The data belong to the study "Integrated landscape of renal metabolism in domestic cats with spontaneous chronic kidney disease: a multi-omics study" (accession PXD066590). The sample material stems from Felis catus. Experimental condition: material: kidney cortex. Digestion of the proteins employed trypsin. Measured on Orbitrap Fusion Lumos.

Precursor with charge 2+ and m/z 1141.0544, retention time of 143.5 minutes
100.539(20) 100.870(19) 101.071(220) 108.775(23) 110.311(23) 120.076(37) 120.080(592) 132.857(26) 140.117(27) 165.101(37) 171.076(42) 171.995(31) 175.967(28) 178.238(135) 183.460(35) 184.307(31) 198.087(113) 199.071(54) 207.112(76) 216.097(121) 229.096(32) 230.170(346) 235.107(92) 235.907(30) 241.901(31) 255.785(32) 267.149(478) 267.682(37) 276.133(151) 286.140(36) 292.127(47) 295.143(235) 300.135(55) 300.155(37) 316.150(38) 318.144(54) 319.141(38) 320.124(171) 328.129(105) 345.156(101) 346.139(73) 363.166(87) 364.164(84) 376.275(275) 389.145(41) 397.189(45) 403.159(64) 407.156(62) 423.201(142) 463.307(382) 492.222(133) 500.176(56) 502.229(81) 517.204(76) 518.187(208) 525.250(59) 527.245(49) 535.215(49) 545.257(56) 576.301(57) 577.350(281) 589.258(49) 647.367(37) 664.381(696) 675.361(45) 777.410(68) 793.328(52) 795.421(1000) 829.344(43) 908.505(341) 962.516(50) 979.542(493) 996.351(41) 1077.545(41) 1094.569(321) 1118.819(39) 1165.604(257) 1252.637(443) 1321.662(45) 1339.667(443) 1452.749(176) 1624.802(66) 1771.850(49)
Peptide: FFQSFGDLSSADAIMSNSK(+229.16), very strong
Modifications: a TMT 6/10/11-plex tag on K19 | Elemental formula: C98[13C]4H154N23[15N]O33S | Monoisotopic mass: 2280.0935 Da | Bond coverage: 15 of 18 | Species: Felis catus | Precursor neutral mass: 2280.094 Da | Residues whose order the peaks leave open: S4-F5, G6-D7
Interpreted peaks:
ion	m/z
imm(Q)	101.071
imm(F)	120.080
internal QS-H2O	198.087
internal SF-CO	207.112
internal QS	216.097
tag ion	230.170
internal SF	235.107
a2	267.149
internal FQ	276.133
internal GDL	286.140
internal SFG	292.127
b2	295.143
internal DAI	300.155
internal DLS	316.150
internal FGD	320.124
internal FQS-H2O	345.156
internal FQS	363.166
y1	376.275
internal SFGD	407.156
b3	423.201
y2	463.307
b4-H2O	492.222
y3	577.350
y4	664.381
y5-H2O	777.410
y5	795.421
b7	829.344
y6	908.505
y7-NH3	962.516
y7	979.542
y8-NH3	1077.545
y8	1094.569
y9	1165.604
y10	1252.637
y11-H2O	1321.662
y11	1339.667
y12	1452.749
y14	1624.802